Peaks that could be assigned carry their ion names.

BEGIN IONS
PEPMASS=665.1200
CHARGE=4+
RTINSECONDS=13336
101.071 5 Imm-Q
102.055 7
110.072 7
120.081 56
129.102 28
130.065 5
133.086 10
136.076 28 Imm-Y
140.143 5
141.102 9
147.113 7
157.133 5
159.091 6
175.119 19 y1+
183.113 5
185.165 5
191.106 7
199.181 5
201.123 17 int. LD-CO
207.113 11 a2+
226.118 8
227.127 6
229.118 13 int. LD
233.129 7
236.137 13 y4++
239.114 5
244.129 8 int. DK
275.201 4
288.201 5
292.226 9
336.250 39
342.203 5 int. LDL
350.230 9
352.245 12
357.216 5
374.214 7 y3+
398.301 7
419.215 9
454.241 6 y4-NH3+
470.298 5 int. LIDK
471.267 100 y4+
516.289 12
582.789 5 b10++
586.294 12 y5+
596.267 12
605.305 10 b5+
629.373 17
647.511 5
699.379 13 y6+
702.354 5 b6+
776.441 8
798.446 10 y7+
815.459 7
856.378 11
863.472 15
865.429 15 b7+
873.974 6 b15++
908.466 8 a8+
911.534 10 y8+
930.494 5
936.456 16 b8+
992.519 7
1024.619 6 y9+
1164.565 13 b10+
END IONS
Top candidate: AYVRDPYALDLIDKLLVLDPAQR (99%)
Mods: none | Molecular formula: C122H197N31O35 | Theoretical neutral mass: 2656.4588 Da | Mass error: -3.0 ppm | Intensity explained: 48% | Protein: Cyclin-dependent kinase 9 (CDK9, P50750) | Organism: Homo sapiens | Order taken from the database: A1-D5, L9-D10, L11-K14, A21-Q22

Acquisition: The biological source of the sample is Homo sapiens. Experimental condition: material: peripheral blood mononuclear cells; treatment: inflammatory stimulation; extract: nuclear proteins; method: Q Exactive LC-MS/MS. Digestion protease: trypsin. Fragmented using HCD.